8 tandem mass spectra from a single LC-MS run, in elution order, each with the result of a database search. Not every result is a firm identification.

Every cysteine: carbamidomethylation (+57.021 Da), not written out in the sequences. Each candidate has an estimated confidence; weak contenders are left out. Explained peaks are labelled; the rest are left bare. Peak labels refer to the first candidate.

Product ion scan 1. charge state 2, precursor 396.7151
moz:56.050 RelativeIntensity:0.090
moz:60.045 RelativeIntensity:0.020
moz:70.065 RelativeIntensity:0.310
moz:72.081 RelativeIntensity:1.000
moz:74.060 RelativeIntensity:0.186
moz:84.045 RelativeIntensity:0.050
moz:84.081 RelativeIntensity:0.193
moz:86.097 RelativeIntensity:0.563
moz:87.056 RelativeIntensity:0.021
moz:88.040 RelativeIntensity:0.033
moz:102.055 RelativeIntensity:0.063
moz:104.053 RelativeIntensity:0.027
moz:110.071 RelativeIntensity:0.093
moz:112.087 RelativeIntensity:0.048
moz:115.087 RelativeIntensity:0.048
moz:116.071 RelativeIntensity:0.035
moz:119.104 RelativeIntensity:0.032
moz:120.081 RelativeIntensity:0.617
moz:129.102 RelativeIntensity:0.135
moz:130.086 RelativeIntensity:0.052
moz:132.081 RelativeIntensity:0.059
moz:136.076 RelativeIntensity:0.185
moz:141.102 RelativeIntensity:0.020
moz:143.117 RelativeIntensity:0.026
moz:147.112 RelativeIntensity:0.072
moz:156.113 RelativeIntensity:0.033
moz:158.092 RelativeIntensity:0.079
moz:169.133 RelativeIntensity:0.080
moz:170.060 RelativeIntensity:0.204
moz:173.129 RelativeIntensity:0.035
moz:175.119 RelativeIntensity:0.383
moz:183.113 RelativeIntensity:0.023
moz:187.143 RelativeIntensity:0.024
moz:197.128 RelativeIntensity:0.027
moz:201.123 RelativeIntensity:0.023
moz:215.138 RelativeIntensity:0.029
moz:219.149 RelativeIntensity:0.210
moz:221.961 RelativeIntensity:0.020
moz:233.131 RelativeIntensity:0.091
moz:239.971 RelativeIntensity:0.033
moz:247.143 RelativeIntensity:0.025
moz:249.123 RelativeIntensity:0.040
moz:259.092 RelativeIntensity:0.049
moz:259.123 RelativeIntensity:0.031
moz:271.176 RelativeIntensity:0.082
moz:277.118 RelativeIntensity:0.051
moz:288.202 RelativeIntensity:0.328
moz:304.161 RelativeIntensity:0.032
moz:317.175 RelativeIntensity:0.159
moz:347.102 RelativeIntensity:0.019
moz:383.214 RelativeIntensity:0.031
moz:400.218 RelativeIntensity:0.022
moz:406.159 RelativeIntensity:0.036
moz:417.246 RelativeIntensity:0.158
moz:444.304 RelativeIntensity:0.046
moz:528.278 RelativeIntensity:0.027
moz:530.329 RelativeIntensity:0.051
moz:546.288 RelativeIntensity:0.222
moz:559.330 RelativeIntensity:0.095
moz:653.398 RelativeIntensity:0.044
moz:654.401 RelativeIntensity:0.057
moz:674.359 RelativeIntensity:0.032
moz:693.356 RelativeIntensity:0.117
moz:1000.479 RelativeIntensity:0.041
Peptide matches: no confident match

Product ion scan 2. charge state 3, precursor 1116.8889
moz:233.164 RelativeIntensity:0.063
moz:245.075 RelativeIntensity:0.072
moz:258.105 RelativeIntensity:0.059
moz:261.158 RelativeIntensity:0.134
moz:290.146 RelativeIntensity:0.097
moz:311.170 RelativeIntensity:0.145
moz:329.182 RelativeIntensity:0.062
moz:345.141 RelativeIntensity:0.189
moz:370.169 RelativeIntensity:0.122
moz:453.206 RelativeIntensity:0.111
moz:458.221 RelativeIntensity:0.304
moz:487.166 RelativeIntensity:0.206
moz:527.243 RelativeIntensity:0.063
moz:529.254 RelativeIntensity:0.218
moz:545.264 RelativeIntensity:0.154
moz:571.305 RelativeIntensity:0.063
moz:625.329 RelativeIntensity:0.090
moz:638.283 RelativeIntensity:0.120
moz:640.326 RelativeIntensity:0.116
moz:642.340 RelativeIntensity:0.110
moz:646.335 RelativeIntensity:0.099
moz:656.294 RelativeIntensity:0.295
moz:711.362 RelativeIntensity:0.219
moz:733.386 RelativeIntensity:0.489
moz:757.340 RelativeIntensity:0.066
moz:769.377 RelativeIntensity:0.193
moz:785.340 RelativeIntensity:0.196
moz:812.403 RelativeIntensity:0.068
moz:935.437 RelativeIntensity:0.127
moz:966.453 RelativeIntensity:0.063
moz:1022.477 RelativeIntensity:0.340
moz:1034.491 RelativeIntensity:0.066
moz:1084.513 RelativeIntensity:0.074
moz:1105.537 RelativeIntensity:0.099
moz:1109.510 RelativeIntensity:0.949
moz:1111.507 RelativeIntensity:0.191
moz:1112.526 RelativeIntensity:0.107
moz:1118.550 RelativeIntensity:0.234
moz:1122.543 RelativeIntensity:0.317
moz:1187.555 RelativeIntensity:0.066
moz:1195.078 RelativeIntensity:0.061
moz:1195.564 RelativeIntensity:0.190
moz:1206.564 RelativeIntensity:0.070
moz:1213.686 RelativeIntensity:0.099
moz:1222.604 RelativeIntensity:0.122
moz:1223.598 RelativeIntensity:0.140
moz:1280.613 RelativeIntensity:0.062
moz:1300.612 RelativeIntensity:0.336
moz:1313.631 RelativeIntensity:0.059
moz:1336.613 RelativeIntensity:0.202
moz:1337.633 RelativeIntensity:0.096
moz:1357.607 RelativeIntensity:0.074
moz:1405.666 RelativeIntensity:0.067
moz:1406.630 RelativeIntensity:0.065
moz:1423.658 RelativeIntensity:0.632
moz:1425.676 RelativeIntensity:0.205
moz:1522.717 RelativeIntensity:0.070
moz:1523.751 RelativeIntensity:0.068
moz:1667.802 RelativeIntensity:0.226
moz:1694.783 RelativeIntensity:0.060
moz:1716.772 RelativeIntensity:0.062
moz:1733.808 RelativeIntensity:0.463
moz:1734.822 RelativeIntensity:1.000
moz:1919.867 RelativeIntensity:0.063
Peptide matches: unassigned

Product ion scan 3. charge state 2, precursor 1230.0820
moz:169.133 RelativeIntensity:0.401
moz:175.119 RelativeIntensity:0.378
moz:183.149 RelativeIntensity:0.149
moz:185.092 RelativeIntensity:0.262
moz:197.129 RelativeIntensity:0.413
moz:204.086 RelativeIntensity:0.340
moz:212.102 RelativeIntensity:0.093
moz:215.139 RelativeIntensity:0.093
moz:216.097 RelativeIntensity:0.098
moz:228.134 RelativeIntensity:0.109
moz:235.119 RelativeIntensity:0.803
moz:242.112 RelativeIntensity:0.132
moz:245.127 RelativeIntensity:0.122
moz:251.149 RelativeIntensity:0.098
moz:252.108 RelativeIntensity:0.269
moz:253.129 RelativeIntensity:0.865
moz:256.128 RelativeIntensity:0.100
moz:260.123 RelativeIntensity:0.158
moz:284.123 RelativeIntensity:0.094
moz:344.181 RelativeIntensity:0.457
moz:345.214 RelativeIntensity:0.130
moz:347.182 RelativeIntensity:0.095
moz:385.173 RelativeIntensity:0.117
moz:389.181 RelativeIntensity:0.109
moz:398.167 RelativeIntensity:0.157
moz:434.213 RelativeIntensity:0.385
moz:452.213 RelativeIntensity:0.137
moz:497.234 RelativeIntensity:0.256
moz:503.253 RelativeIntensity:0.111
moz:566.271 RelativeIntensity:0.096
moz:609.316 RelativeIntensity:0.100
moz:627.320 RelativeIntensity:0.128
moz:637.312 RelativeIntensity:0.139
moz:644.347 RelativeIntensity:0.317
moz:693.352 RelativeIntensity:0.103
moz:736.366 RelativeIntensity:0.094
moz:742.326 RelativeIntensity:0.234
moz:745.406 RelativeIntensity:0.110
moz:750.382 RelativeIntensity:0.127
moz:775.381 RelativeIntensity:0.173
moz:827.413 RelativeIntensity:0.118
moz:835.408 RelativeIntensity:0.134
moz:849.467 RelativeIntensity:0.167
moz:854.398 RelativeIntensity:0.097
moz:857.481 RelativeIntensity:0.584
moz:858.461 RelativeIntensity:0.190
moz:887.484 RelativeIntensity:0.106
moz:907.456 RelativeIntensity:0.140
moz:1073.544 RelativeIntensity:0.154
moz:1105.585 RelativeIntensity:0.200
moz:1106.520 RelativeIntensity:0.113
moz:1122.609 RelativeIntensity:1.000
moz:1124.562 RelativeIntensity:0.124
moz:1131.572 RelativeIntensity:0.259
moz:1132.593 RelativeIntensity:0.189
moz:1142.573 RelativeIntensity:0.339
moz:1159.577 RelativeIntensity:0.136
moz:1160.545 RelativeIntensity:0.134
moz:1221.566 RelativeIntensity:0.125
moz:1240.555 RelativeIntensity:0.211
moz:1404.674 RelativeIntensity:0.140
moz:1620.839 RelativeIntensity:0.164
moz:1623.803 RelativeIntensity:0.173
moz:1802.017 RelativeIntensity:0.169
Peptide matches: no reliable match

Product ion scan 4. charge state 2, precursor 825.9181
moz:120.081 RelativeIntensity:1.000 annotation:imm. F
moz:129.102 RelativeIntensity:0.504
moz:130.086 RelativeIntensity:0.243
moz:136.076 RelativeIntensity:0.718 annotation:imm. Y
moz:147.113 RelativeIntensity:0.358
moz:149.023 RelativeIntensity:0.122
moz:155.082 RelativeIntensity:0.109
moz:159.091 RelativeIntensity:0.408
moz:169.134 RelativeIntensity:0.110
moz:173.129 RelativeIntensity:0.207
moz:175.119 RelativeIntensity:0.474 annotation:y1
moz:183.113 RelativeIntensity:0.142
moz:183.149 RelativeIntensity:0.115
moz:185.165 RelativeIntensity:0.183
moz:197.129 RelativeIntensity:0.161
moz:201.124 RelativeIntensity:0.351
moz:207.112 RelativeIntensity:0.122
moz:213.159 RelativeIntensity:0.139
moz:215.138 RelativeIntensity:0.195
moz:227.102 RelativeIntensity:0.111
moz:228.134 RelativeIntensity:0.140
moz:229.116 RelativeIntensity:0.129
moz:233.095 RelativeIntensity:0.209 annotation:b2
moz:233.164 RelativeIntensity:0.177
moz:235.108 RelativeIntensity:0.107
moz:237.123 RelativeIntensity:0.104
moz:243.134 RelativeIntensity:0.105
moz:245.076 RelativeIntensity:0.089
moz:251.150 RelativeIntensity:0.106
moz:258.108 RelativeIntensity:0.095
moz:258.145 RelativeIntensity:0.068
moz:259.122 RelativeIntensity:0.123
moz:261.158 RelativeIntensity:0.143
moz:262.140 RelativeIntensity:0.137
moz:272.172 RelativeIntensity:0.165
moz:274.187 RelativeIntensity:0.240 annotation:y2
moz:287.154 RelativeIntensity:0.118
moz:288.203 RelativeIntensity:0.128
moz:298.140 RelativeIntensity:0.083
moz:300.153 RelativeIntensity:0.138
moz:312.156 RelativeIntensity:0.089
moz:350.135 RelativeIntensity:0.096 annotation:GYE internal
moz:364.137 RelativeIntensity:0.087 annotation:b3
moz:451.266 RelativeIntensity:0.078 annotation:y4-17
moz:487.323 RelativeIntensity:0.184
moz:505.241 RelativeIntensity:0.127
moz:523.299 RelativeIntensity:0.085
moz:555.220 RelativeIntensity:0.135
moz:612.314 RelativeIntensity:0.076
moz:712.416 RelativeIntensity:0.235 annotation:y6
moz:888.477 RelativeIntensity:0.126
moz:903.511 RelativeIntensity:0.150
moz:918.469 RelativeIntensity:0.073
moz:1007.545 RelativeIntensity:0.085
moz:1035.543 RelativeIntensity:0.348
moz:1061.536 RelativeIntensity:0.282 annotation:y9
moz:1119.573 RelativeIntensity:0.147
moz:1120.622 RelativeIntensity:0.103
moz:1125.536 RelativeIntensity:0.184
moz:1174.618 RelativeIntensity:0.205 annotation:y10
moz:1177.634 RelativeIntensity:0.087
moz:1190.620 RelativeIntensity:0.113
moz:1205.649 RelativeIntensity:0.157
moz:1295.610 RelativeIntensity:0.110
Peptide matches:
#1 TMMLLGYEPFPPVR	possible, 60%

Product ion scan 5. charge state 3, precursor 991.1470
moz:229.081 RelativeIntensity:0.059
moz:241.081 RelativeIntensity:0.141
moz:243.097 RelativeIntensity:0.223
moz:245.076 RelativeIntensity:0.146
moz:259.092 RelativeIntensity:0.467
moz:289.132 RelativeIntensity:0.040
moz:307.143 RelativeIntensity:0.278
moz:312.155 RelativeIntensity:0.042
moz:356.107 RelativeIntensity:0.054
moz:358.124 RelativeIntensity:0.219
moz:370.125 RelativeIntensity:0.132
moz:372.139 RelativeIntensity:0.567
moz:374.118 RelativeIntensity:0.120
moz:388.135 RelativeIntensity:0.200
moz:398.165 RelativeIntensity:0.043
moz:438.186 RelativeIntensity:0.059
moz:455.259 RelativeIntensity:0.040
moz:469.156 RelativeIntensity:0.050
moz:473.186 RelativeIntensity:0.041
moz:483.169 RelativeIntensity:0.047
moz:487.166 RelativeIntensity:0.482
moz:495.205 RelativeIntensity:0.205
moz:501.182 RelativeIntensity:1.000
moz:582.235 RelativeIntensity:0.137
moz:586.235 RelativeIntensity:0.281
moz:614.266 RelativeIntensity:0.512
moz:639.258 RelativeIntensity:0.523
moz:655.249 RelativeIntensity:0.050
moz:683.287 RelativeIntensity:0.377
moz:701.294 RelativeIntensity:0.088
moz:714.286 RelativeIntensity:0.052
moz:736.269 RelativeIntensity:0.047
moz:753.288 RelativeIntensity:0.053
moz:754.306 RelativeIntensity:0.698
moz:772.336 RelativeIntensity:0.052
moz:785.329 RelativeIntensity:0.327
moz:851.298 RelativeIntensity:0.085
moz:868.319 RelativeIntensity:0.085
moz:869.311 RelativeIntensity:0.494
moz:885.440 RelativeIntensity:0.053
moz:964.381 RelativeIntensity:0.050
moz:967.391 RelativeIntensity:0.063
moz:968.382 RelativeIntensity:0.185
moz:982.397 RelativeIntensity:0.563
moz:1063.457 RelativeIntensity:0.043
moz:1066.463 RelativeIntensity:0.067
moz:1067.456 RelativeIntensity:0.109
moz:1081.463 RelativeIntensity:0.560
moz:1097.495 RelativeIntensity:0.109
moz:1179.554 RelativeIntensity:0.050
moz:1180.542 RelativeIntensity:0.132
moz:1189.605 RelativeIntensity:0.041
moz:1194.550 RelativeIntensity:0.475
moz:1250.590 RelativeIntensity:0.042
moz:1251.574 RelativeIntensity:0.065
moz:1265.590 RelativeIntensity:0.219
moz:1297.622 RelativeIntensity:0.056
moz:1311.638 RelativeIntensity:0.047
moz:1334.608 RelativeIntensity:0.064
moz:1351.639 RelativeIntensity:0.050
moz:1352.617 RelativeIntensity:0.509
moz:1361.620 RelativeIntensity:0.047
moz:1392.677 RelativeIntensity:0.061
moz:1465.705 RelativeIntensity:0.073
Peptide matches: no peptide assigned

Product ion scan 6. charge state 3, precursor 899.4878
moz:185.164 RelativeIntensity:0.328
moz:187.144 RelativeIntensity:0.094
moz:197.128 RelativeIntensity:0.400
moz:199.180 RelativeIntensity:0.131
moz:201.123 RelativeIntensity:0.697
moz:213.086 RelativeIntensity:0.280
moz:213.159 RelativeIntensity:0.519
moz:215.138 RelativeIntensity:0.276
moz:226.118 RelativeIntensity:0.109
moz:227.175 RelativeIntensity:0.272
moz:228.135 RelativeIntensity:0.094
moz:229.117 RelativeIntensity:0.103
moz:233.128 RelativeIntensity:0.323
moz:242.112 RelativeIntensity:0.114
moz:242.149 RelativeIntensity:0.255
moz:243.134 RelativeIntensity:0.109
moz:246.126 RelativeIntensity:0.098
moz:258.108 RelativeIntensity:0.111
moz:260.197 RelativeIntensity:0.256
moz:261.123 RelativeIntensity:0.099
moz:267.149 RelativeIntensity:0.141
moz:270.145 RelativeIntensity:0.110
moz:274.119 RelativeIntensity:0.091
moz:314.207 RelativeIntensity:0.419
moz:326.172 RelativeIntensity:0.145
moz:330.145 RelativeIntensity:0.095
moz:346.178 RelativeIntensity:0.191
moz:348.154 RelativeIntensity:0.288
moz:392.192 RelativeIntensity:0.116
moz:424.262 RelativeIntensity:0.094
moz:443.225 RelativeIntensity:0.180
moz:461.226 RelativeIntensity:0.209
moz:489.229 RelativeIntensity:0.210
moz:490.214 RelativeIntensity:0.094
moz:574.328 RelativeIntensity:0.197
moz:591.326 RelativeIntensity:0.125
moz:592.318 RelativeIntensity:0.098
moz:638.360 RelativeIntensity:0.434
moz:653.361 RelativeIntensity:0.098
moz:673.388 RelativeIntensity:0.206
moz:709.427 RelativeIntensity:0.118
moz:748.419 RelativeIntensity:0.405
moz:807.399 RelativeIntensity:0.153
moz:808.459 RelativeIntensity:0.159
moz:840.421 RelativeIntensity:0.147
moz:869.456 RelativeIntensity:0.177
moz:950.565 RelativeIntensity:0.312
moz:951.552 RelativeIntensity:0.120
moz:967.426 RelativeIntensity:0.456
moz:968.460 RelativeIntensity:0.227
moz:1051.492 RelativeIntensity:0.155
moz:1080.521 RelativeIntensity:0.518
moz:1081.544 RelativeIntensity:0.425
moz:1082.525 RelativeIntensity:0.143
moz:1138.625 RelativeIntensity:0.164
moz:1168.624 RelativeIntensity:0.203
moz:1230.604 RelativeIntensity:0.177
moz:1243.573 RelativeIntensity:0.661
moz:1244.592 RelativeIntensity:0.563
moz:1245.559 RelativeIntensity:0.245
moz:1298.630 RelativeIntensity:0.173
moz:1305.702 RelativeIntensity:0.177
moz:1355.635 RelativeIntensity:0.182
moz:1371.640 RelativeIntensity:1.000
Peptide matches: unassigned

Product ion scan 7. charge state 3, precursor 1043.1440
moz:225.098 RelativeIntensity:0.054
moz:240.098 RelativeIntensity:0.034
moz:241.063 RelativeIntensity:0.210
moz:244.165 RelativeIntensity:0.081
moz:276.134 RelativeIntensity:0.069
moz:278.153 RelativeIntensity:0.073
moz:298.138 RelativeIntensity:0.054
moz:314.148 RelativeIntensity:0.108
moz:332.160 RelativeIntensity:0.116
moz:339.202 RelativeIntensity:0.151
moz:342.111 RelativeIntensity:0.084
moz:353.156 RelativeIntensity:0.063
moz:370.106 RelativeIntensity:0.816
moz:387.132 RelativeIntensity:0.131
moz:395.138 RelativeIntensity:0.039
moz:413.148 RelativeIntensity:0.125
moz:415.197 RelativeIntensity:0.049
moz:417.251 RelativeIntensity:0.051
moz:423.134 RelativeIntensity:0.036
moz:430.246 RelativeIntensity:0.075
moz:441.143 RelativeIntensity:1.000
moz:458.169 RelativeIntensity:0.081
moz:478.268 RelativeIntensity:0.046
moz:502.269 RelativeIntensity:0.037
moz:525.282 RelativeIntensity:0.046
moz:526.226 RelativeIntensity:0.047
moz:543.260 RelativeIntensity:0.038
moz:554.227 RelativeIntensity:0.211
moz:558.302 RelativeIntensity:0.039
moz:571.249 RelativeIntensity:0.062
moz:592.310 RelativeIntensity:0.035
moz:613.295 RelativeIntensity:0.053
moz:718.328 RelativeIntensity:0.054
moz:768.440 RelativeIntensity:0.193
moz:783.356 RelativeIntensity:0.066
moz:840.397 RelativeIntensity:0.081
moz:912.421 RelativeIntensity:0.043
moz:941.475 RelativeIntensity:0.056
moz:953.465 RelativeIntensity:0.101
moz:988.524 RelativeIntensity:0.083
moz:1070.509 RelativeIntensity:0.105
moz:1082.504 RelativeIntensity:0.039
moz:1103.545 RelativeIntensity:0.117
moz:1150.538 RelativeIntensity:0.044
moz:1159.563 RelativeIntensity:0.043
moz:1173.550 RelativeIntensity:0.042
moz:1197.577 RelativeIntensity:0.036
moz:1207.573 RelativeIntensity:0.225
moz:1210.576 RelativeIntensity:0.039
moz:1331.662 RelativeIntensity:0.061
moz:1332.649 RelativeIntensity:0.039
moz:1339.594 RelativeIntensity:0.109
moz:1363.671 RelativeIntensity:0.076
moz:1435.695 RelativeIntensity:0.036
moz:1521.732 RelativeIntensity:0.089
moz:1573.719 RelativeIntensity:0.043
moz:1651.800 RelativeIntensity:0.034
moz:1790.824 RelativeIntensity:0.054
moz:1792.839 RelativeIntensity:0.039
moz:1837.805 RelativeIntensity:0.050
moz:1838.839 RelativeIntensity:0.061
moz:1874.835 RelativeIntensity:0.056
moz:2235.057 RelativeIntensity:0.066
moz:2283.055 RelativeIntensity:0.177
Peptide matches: unassigned

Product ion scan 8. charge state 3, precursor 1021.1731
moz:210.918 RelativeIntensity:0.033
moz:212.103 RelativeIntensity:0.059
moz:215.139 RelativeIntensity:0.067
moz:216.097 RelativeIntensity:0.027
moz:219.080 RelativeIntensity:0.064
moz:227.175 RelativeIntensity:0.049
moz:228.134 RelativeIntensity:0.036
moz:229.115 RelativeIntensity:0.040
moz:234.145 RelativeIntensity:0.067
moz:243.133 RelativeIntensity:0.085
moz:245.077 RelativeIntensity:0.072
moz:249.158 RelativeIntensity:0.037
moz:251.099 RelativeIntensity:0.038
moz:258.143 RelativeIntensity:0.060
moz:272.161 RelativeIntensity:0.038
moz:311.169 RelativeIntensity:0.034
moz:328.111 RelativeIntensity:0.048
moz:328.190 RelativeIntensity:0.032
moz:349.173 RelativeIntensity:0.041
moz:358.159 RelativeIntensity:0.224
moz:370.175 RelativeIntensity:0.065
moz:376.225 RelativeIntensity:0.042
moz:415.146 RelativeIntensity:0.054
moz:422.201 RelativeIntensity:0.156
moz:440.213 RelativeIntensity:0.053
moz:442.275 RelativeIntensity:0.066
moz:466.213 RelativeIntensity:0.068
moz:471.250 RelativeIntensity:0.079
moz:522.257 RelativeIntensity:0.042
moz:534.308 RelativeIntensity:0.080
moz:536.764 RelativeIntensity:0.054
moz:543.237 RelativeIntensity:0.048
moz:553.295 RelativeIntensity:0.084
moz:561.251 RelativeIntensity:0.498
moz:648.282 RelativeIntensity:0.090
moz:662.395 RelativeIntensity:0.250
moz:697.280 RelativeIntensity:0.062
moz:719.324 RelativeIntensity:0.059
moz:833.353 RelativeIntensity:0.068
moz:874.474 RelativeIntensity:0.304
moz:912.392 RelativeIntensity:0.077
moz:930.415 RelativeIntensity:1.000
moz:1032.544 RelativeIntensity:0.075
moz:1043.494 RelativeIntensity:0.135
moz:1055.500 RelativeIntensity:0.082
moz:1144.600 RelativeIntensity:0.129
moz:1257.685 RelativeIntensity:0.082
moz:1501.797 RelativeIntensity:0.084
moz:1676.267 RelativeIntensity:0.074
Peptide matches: not identified

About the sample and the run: Sample: Schistosoma mansoni. The sample: material: male posterior third (back end); time: adult, 45 days after mouse infection; sex: male. Cleavage enzyme: trypsin.